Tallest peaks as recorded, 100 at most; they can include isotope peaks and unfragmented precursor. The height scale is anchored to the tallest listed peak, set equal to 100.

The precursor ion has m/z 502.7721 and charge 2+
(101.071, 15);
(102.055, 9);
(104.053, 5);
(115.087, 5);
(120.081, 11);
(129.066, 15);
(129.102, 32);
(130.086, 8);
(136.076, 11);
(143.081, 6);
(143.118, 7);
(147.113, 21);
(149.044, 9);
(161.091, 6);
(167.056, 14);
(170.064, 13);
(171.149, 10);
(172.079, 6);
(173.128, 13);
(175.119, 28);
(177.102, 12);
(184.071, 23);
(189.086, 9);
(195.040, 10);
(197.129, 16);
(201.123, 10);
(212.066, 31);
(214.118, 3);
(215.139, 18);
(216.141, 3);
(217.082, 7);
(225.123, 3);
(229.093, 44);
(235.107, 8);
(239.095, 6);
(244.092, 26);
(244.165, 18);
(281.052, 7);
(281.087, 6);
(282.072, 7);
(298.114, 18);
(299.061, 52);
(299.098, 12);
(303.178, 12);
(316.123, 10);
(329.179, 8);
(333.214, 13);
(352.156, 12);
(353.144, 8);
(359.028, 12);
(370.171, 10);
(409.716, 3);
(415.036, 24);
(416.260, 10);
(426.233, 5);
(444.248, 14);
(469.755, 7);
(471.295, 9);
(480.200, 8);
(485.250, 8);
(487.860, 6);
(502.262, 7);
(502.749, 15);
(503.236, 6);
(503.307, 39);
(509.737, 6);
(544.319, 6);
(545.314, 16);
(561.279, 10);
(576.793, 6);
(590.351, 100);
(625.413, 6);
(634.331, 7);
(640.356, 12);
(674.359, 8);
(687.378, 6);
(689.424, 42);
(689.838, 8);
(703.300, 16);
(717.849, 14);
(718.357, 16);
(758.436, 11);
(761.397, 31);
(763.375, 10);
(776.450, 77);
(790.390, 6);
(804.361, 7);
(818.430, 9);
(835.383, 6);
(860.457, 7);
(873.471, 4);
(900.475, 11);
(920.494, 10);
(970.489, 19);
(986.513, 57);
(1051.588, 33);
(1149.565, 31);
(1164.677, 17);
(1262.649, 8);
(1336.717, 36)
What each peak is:
| m/z | ion |
|---|---|
| 147.113 | y1 |
| 333.214 | y3 |
| 590.351 | y6 |
| 689.424 | y7 |
| 776.450 | y8 |
| 229.093 | b2 |
| 316.123 | b3 |
| 129.102 | y1-H2O |
| 130.086 | y1-NH3 |
| 758.436 | y8-H2O |
| 873.471 | y9-NH3 |
| 212.066 | b2-NH3 |
| 298.114 | b3-H2O |
| 299.098 | b3-NH3 |
Peptide: NNSVSGLSVK (prob. 99%)
Modifications: none
Chemical formula: C41H73N13O16
Mass error: -0.2 ppm
Share of listed intensity explained: 28%
Cleavages seen: 5 of 9
Taxon: Homo sapiens
Precursor neutral mass: 1003.530 Da
Order not fixed by the main ion series: S5-L7, S8-V9

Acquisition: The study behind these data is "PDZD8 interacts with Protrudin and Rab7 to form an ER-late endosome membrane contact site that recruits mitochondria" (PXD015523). This one is from Homo sapiens. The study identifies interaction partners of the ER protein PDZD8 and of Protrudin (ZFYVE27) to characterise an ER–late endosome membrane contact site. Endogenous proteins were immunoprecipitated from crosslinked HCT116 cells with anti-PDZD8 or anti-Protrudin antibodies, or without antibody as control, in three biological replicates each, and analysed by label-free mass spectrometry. The sample: strain: HCT116; material: cells; treatment: DSP crosslinking; extract: immunoprecipitation, on-bead tryptic digest. Protease: trypsin. Instrument of acquisition: Q Exactive Plus. Fragments with a clear isotope pattern were recalculated as singly charged ions.